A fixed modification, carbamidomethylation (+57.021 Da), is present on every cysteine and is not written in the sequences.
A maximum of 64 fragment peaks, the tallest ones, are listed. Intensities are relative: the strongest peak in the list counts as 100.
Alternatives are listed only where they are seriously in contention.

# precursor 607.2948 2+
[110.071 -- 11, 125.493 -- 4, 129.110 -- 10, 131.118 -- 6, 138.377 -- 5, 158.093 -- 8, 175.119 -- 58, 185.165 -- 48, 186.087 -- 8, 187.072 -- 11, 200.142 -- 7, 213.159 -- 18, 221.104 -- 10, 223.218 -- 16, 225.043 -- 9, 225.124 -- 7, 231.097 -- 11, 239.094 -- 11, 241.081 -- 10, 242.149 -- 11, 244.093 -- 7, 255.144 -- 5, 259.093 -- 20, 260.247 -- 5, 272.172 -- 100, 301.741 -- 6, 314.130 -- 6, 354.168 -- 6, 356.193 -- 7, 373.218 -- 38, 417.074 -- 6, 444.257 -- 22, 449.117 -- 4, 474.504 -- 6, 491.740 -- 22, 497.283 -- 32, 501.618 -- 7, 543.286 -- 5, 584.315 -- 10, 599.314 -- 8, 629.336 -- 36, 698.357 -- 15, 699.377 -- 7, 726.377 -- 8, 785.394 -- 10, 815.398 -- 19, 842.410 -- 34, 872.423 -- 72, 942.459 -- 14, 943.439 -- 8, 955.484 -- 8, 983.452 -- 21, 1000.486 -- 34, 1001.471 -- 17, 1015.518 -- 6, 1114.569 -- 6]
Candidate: EELGSNSPPQR 99%
Molecular formula: C49H80N16O20
Monoisotopic mass: 1212.5735 Da
Explained intensity: 23%
From protein: Isoform 2 of Inactive dipeptidyl peptidase 10 (DPP10, Q8N608-2)
Location: 13-23
Organism: Homo sapiens
Annotation: 158.09 is y1-17, 175.12 is y1, 231.10 is a2, 241.08 is b2-18, 259.09 is b2, 354.17 is b3-18, 497.28 is y4, 584.32 is y5, 698.36 is y6, 785.39 is y7, 842.41 is y8

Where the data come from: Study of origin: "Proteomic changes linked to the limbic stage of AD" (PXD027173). Sample source (organism): Homo sapiens. Conditions of this sample: material: brain tissue, entorhinal cortex; clinical group: Alzheimer's disease (Braak stage III-IV); extract: NAS-d3 chemical acetylation, unenriched peptides (global proteome and acetylome). Protease for the digest: trypsin. The measurements used Q Exactive HF as the mass spectrometer and HCD for fragmentation.